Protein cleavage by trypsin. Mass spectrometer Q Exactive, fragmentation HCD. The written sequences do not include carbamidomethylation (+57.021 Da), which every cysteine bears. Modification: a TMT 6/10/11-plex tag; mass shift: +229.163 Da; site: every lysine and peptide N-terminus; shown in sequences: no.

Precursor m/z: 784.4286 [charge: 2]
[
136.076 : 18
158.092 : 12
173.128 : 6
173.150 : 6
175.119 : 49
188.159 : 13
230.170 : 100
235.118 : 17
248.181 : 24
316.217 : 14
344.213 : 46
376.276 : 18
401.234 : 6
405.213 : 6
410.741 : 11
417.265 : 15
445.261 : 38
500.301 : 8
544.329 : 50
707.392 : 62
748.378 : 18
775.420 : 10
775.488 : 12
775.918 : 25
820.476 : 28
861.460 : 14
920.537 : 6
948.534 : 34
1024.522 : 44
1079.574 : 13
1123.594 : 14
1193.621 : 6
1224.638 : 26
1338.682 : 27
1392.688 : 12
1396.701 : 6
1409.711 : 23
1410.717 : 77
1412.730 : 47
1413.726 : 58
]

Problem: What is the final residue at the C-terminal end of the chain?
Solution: R, arginine.

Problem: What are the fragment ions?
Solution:
  175.12 y1
  748.38 y6
  861.46 y7
  1024.52 y8
  1123.59 y9
  1224.64 y10
  344.21 b1
  445.26 b2
  544.33 b3
  707.39 b4
  820.48 b5
  948.53 b6
  1079.57 b7
  1193.62 b8
  158.09 y1-NH3
  316.22 a1
  417.27 a2
  920.54 a6
  775.42 p-H2O++
  775.92 p-NH3++
  405.21 internal-YLQ
  136.08 Y immonium
  230.17 whole tag

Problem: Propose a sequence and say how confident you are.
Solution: NTVYLQMNSLR (99%)

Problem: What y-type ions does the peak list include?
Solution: y1, y6, y7, y8, y9 and y10.

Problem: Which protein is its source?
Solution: Immunoglobulin alpha-2 heavy chain (P0DOX2), residues 76 to 86.